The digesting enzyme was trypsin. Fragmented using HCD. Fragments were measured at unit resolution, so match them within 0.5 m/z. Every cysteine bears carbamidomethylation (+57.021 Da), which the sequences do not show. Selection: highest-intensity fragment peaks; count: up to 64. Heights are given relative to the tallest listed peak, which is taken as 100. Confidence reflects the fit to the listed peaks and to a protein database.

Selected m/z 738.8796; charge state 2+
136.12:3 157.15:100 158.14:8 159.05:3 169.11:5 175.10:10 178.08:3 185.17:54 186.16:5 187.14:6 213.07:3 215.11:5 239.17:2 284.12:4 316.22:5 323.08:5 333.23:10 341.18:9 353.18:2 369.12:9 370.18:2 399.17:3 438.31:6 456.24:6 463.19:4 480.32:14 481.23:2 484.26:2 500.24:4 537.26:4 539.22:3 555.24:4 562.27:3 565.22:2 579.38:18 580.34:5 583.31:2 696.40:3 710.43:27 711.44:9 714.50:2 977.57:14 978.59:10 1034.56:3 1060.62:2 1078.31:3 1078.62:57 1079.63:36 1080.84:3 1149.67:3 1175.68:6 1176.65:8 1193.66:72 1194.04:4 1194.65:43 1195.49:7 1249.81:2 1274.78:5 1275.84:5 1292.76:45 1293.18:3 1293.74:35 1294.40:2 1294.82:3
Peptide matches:
1) AIVDTN[-17.0265]GIMVFGTR: 0.75
Measured neutral mass: 1475.745 Da
Identified fragments: 157.15 is a2+; 175.10 is y1+; 185.17 is b2+; 284.12 is b3+; 316.22 is y3-NH3+; 333.23 is y3+; 399.17 is b4+; 463.19 is y4-NH3+; 480.32 is y4+; 481.23 is y4+ M+1; 500.24 is b5+; 562.27 is y5-NH3+; 579.38 is y5+ or b6-H2O+; 710.43 is y6+; 711.44 is y6+ M+1; 977.57 is y9+; 978.59 is y9+ M+1; 1060.62 is y10-H2O+; 1078.62 is y10+; 1079.63 is y10+ M+1; 1175.68 is y11-H2O+; 1176.65 is y11-NH3+; 1193.66 is y11+; 1292.76 is y12+